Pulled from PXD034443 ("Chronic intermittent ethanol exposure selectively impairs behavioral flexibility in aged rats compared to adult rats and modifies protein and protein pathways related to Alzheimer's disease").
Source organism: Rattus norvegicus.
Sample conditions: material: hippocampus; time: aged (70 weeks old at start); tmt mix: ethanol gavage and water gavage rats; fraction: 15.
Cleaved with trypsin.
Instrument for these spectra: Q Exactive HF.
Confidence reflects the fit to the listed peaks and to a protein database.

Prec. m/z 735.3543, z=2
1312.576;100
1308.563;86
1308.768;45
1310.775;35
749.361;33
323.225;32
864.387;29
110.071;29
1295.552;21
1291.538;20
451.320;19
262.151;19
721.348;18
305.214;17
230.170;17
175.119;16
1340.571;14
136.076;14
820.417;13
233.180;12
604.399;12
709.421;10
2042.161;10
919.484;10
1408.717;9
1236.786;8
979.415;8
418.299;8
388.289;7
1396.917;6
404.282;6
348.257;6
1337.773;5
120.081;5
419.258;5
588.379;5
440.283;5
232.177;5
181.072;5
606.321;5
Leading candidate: [+304.2071]-WDDVVC[+57.0215]ESR
Est. probability: 99%
Also possible: nothing close
Modified residues: a TMTpro tag on the N-terminus and carbamidomethylation on C6
Molecular formula: C56[13C]7H97N15[15N]2O21S
Mass error: -0.0 ppm
Matched intensity: 23%
Backbone bonds with an ion: 7 of 8
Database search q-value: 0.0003
Protein: Laminin subunit beta-2 (Lamb2, P15800)
Location: 200-208
Taxon: Rattus norvegicus
Observed mass: 1468.694 Da
Interpreted peaks: 749.361 y6; 864.387 y7; 262.151 y2; 721.348 b3; 305.214 cleaved tag; 175.119 y1; 820.417 b4; 919.484 b5; 979.415 y8; 606.321 b2